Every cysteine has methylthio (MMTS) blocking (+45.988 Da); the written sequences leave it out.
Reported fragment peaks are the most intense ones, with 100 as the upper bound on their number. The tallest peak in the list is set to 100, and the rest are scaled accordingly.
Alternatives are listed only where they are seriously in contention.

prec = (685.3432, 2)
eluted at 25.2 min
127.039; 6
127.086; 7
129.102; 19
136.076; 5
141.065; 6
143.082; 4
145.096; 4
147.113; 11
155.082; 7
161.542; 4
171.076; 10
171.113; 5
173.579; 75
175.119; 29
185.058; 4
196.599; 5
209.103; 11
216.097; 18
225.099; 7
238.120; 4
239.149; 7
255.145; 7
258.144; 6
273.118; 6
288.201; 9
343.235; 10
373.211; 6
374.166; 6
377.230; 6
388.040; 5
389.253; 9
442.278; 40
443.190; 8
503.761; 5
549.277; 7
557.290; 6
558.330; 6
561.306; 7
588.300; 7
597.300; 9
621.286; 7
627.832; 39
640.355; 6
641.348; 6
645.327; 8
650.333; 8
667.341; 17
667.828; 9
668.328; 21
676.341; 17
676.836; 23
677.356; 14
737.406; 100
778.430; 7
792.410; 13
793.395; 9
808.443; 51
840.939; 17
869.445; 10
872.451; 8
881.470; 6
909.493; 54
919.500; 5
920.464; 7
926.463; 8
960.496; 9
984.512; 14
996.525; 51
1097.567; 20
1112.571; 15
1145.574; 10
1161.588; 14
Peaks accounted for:
y1 175.119
y2 288.201
y3 389.253
y5 640.355
y6 737.406
y7 808.443
y8 909.493
y9 996.525
y10 1097.567
b3 273.118
b4 374.166
y11-H2O(2+) 597.300
b2-H2O 141.065
b5-H2O 443.190
precursor-H2O(2+) 676.341
precursor-NH3(2+) 676.836
First choice: GTNTSTAPNHTLR
ID confidence: almost certain
PTMs: none
Molecular formula: C55H92N20O21
Monoisotopic mass: 1368.6746 Da
Explained intensity: 40%
Specificity: one end was not made by the enzyme

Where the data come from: Sample origin: Mus musculus. Sample details: material: lacrimal gland; strain: NOR/LtJ (NOD-derived); health: Sjögren's disease model (dry eye); time: 38 weeks of age; extract: urea lysate, S-Trap tryptic digest. The digestion used trypsin. Tandem mass spectra were obtained on Orbitrap Fusion ETD by means of HCD fragmentation.